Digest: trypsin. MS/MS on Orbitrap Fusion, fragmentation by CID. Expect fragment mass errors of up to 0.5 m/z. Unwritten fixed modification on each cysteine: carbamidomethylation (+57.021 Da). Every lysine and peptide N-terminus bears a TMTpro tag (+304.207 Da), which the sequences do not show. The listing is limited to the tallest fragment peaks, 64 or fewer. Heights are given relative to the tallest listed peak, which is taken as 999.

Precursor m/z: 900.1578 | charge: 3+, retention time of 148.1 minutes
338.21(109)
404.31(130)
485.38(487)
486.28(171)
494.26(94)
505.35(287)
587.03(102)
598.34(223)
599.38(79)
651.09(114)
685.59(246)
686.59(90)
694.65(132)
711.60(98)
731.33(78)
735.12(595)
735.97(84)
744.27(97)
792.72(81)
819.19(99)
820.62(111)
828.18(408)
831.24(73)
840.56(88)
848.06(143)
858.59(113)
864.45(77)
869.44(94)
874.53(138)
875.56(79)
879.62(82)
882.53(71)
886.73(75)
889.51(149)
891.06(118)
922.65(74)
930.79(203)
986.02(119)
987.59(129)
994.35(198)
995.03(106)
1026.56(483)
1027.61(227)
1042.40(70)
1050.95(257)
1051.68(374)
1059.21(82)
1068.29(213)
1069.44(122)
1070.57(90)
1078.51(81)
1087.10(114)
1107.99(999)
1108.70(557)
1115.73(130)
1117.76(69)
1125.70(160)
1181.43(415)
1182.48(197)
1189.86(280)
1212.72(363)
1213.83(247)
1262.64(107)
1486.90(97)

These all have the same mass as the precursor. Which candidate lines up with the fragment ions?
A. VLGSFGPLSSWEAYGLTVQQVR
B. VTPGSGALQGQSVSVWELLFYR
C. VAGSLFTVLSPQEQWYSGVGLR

Candidate B.

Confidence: very strong, 99%
Peak assignments: 338.21 y2, 485.38 y3, 598.34 y4, 711.60 y5, 840.56 y6, 1026.56 y7, 1125.70 y8, 1212.72 y9, 792.72 y13^2, 404.31 b1, 505.35 b2, 874.53 b7, 987.59 b8, 1115.73 b9, 587.03 b10^2, 651.09 b11^2, 694.65 b12^2, 1486.90 b13, 744.27 b13^2, 1050.95 b18^2, 1107.99 b19^2, 1181.43 b20^2, 1262.64 b21^2, 685.59 b12-H2O^2, 735.12 b13-H2O^2, 828.18 b15-H2O^2, 486.28 y3 isotope, 599.38 y4 isotope, 875.56 b7 isotope, 1027.61 y7 isotope, 1213.83 y9 isotope